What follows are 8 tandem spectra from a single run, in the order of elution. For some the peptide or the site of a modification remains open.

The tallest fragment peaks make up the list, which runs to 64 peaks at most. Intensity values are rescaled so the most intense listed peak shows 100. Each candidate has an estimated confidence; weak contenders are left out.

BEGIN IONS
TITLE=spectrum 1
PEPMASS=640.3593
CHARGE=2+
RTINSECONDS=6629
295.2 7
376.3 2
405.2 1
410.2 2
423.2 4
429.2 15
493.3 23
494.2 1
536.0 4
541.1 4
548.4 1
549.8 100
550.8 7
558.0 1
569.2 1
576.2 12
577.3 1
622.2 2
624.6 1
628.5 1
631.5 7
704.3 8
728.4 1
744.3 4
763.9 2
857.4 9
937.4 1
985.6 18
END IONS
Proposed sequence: (+229.16)-GSTTPALQIY - 0.90
Modifications: a TMT 6/10/11-plex tag on the N-terminus
Precursor mass error: +1.4 ppm
Precursor neutral mass: 1278.704 Da
Stretches of unproven order: G1-T4, P5-A6, I9-Y10
Ions assigned: b8 = 985.6; b4 = 576.2; b7 = 857.4; y6 = 704.3; p-H2O^2 = 631.5; y2 = 295.2; y3 = 423.2; b6 = 744.3; b4 iso1 = 577.3

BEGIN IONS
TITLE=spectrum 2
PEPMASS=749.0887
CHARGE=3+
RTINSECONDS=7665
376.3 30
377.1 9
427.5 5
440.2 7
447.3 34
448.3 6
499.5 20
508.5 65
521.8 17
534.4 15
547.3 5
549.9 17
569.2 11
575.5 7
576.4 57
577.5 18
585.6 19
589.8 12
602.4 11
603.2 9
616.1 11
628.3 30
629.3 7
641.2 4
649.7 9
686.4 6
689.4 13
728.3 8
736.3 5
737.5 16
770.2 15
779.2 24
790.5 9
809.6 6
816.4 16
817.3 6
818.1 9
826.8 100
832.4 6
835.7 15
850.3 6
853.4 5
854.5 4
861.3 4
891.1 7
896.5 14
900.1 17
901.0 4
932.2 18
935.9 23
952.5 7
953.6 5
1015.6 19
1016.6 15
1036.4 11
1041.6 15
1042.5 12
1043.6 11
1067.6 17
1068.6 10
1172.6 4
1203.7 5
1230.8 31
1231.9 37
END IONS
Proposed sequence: (+229.16)-LN(+0.98)GLPQVDYPQTLEAK(+229.16) - 0.90
Modifications: a TMT 6/10/11-plex tag on the N-terminus, deamidation on N2 and a TMT 6/10/11-plex tag on K16
Precursor mass error: +1.6 ppm
Precursor neutral mass: 2244.244 Da
Stretches of unproven order: L1-L4, P5-Q6, V7-D8, P10-Q11
Ions assigned: y7^2 = 508.5; y3 = 576.4; y2 = 447.3; b9 = 1230.8; y1 = 376.3; b4 = 628.3; b12^2 = 779.2; y7 = 1015.6; y3 iso1 = 577.5; b8 = 1067.6; b14^2 = 900.1; b13^2 = 835.7; b12-H2O^2 = 770.2; b8^2 = 534.4; y7 iso1 = 1016.6; y4 = 689.4; y8^2 = 589.8; b9^2 = 616.1; b8 iso1 = 1068.6; y5 = 790.5; y1 iso1 = 377.1; b11^2 = 728.3; b2-H2O = 440.2; b14-H2O^2 = 891.1; b4 iso1 = 629.3; y12^2 = 809.6; y2 iso1 = 448.3; b6 = 853.4

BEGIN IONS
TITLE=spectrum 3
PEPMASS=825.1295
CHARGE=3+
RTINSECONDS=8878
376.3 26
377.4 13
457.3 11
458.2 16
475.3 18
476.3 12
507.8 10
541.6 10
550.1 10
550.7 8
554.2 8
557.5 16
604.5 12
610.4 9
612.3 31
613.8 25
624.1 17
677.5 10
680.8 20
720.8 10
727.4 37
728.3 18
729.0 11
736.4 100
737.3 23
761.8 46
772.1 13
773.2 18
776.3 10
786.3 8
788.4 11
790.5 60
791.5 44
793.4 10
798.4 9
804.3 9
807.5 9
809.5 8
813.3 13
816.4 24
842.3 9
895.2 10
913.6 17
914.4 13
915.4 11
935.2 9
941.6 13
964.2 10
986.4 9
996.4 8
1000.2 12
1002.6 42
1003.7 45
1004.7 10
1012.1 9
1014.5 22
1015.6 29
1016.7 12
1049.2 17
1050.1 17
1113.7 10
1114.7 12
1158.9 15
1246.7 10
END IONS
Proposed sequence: (+229.16)-FINSVPDPFLVTWDHVK(+229.16) with an M+1 precursor - 0.99
Modifications: a TMT 6/10/11-plex tag on the N-terminus and a TMT 6/10/11-plex tag on K17
Precursor neutral mass: 2472.367 Da (M+1 peak)
Stretches of unproven order: F1-N3, S4-V5, P8-F9
Ions assigned: y10^2 = 736.4; b5 = 790.5; b7 = 1002.6; y4 = 727.4; y3 = 612.3; y1 = 376.3; y8^2 = 613.8; y6 = 1014.5; y4 iso1 = 728.3; y2 = 475.3; b16^2 = 1049.2; y5 = 913.6; y7^2 = 557.5; y2-H2O or y5^2 = 457.3; y7 = 1113.7; b9 = 1246.7; y11^2 = 793.4; y6^2 = 507.8; y14^2 = 935.2

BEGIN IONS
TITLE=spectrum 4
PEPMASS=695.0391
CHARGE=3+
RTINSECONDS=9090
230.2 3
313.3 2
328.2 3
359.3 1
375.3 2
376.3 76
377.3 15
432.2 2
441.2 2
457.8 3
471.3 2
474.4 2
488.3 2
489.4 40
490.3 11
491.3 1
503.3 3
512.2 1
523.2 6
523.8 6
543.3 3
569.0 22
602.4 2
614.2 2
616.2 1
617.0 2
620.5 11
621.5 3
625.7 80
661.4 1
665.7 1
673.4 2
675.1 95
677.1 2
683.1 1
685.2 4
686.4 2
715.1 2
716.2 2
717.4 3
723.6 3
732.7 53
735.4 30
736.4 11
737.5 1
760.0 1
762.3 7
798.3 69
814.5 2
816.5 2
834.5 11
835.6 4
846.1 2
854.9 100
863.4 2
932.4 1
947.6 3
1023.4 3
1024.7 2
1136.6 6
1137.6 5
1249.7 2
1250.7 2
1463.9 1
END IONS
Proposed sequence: (+229.16)-MAN(+0.98)GGTTC(+57.02)ILVDMLK(+229.16) - 0.90
Modifications: a TMT 6/10/11-plex tag on the N-terminus, deamidation on N3, carbamidomethylation on C8 and a TMT 6/10/11-plex tag on K15
Precursor mass error: +1.2 ppm
Precursor neutral mass: 2082.095 Da
Stretches of unproven order: M1-A2, N3-T6
Ions assigned: b14^2 = 854.9; b11^2 = 675.1; b10^2 = 625.7; y1 = 376.3; b13^2 = 798.3; b12^2 = 732.7; y2 = 489.4; y4 = 735.4; b9^2 = 569.0; y1 iso1 = 377.3; y3 = 620.5; y4 iso1 = 736.4; y2 iso1 = 490.3; y5 = 834.5; b6 = 762.3; b9 = 1136.6; b9 iso1 = 1137.6; y5 iso1 = 835.6; b12-H2O^2 = 723.6; b8 = 1023.4; y4-H2O = 717.4; y3 iso1 = 621.5; y6 = 947.6; b8-H2O^2 = 503.3; y6^2 = 474.4; b2 = 432.2; b7 = 863.4

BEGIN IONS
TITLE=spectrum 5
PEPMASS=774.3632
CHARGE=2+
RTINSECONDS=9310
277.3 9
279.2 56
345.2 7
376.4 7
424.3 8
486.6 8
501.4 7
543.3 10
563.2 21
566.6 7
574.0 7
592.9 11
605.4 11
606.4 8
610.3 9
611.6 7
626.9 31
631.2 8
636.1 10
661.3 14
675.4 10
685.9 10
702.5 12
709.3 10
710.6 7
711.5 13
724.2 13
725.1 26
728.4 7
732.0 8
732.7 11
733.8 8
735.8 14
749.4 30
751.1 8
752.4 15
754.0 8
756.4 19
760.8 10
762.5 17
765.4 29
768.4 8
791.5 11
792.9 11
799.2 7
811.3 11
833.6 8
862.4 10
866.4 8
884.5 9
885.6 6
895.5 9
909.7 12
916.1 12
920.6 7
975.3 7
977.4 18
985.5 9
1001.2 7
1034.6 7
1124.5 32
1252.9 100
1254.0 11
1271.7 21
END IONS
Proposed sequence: LYFFDLWDDGTR - 0.99
Modifications: none
Precursor mass error: +1.7 ppm
Precursor neutral mass: 1546.712 Da
Stretches of unproven order: L1-Y2, D8-R12
Ions assigned: y9 = 1124.5; y6 = 749.4; p-H2O^2 = 765.4; y10 = 1271.7; y5 = 563.2; y8 = 977.4; a4 = 543.3; y7 = 862.4; b7 = 985.5; b3 = 424.3

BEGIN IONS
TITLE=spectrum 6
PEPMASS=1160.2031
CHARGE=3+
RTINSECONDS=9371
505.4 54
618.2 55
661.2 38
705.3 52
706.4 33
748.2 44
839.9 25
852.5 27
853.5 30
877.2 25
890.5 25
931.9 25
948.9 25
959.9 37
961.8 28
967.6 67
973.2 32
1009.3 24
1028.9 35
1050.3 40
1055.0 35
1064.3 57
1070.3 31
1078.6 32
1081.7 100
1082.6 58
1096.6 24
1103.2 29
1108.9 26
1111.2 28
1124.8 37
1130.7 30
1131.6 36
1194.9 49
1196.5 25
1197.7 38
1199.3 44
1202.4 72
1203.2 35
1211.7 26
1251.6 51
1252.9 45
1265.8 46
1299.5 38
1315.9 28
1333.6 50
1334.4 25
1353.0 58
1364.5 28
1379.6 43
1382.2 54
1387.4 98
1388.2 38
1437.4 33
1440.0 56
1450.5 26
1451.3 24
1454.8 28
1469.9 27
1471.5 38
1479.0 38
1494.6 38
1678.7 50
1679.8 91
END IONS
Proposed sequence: (+229.16)-NADMSEDMQQDAIDC(+57.02)ATSALDNFSIEK(+229.16) with an M+1 precursor - 0.98
Modifications: a TMT 6/10/11-plex tag on the N-terminus, carbamidomethylation on C15 and a TMT 6/10/11-plex tag on K27
Precursor neutral mass: 3477.587 Da (M+1 peak)
Stretches of unproven order: N1-M4, S5-Q9, A12-I13, D14-T17, D21-N22, S24-I25, E26-K27
Ions assigned: y7 = 1081.7; b23^2 = 1387.4; y7 iso1 = 1082.6; y10 = 1353.0; y2 = 505.4; y4 = 705.3; b9 = 1251.6; b13 = 1678.7; y8 = 1194.9; y9 = 1265.8; b20^2 = 1199.3; b10 = 1379.6; y17^2 = 1050.3; b11 = 1494.6; b4 = 661.2; y5 = 852.5; b13^2 = 839.9

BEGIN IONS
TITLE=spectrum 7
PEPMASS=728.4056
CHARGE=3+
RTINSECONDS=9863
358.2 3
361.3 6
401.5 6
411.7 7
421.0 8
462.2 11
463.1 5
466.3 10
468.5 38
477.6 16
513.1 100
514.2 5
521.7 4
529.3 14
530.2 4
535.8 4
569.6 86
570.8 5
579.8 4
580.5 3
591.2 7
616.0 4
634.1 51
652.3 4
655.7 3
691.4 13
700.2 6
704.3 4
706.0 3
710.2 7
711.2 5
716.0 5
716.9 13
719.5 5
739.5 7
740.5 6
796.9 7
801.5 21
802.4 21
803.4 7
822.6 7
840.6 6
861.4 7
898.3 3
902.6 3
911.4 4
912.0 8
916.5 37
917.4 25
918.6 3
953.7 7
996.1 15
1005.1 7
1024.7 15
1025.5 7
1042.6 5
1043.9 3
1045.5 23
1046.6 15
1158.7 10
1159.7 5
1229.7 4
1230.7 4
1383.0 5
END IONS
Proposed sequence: (+229.16)-DLAPLTLAIEDPIETWR with an M+1 precursor - 0.99
Modifications: a TMT 6/10/11-plex tag on the N-terminus
Precursor neutral mass: 2182.195 Da (M+1 peak)
Stretches of unproven order: D1-A3, P4-L5, P12-E14, W16-R17
Ions assigned: b8^2 = 513.1; b9^2 = 569.6; b10^2 = 634.1; y7 = 916.5; y7 iso1 = 917.4; y8 = 1045.5; y6 = 801.5; b7^2 = 477.6; y8 iso1 = 1046.6; b8 = 1024.7; b3 = 529.3; b11^2 = 691.4; y3 = 462.2; y9 = 1158.7; b8 iso1 = 1025.5; b5 = 739.5; b6-H2O = 822.6; b7 = 953.7; b6 = 840.6; y2 = 361.3; y9 iso1 = 1159.7; y9^2 = 579.8; b3 iso1 = 530.2; y10 = 1229.7; b15-H2O^2 = 902.6

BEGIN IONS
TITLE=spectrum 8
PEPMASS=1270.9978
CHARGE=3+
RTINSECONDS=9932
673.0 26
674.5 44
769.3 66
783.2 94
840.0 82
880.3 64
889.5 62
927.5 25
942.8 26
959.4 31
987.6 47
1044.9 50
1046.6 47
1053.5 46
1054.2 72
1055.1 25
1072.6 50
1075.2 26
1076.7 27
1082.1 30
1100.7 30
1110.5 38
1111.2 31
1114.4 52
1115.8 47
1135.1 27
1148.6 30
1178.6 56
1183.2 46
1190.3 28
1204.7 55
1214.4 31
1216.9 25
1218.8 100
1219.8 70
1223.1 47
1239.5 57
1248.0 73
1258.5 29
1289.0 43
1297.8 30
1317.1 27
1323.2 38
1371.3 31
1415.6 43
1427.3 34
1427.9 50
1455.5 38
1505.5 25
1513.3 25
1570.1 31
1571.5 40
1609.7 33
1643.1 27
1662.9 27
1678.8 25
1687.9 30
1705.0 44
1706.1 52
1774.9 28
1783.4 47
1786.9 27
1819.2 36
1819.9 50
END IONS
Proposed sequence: (+229.16)-ITLPDGTHLGN(+0.98)TDIVTLDGGSGEVFLGEVAIQDAR - 0.80; something else - 0.20
Precursor neutral mass: 3809.972 Da
Ions assigned: y11 = 1218.8; b14^2 = 840.0; b23^2 = 1248.0; b18^2 = 1054.2; y11 iso1 = 1219.8; b5 = 769.3; b15^2 = 889.5; y17 iso1 = 1706.1; y18 = 1819.9; b33^2 = 1783.4; b22^2 = 1183.2; y17 = 1705.0; b34^2 = 1819.2; b26^2 = 1427.3; b29^2 = 1570.1; b20^2 = 1111.2; y17-NH3 = 1687.9; b33-NH3^2 or b33-H2O^2 = 1774.9; b7 = 927.5; b14 = 1678.8

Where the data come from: Origin (species): Paratrimastix pyriformis. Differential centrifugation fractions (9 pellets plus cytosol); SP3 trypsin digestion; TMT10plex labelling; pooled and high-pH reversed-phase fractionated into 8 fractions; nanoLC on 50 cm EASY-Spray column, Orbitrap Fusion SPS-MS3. The sample: material: cells; tmt channels: differential centrifugation subcellular fractions (LOPIT). The proteins underwent trypsin digestion. The spectra come from Orbitrap Fusion, and fragmentation was by CID. The fragment scans are low resolution (about ±0.5 m/z).